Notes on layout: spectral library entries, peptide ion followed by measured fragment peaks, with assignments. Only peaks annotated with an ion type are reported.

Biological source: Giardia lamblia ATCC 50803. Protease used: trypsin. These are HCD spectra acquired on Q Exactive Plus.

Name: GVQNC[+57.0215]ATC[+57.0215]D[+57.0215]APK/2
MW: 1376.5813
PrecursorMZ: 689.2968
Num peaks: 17
101.071 100 Q immonium
129.102 89 a2+
133.043 15 C(cam) immonium
147.113 25 y1+
157.097 34 b2+
226.154 14 y2-H2O+
243.109 18 int. QN
244.165 69 y2+
285.155 16 b3+
315.201 18 y3+
341.146 13 int. D[+57.0215]AP
602.246 37 y10-H2O++
647.281 22 y5+
748.329 41 y6+
819.365 46 y7+
979.395 28 y8+
1093.438 42 y9+
Estimated confidence: 0.90

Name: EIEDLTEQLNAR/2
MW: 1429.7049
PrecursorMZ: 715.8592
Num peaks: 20
101.071 11 Q immonium
102.055 30 a1+
175.119 25 y1+
215.139 100 a2+
225.123 32 b2-H2O+
243.134 33 b2+
245.076 35 int. ED
246.156 13 y2+
354.166 15 b3-H2O+
358.160 12 int. IED
360.199 27 y3+
469.193 34 b4-H2O+
473.284 24 y4+
487.203 15 b4+
601.343 34 y5+
730.384 57 y6+
831.433 100 y7+
944.516 29 y8+
1059.543 44 y9+
1188.586 44 y10+
Estimated confidence: 0.99